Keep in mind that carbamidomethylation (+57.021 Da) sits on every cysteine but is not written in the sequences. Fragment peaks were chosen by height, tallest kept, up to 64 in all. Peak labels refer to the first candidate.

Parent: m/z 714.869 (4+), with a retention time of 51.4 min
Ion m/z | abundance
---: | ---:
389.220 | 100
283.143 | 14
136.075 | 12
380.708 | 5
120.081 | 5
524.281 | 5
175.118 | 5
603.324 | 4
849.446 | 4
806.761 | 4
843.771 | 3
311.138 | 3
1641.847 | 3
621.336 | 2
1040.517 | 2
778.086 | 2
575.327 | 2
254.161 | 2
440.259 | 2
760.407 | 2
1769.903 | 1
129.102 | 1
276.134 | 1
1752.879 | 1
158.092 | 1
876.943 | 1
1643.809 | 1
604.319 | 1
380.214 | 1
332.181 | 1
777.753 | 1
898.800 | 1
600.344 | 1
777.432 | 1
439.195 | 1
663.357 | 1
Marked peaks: y1 at 175.12, y4 at 524.28, y6 at 777.43, y6++ at 389.22, y21+++ at 777.75, y22+++ at 806.76, y23+++ at 849.45, b2 at 311.14, b3 at 439.20, b19++ at 1040.52, y1-NH3 at 158.09, y5-NH3 at 663.36, y5-NH3++ at 332.18, y6-NH3 at 760.41, y6-H2O++ at 380.21, y6-NH3++ at 380.71, a2 at 283.14, internal-PR at 254.16, internal-FQ at 276.13, internal-PRSV at 440.26, internal-PRSVY at 603.32, immonium F at 120.08, immonium Y at 136.08, y21+++ M+1 at 778.09
Likeliest peptide: YFQSAEEAKRAIEAVLSADPRSVYR
Confidence in the match: 90%
Not ruled out: none found
Modified residues: none
Calculated monoisotopic mass: 2855.4566 Da
Explained intensity: 90%
Protein match: tRNA (adenine(37)-N6)-methyltransferase (TRMO, Q9BU70)
Organism: Homo sapiens
Stretches of unproven order: Y1-F2, A5-D19, P20-R21, S22-Y24

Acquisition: The sample comes from Homo sapiens. Proteolysis: trypsin. Frag. method: HCD.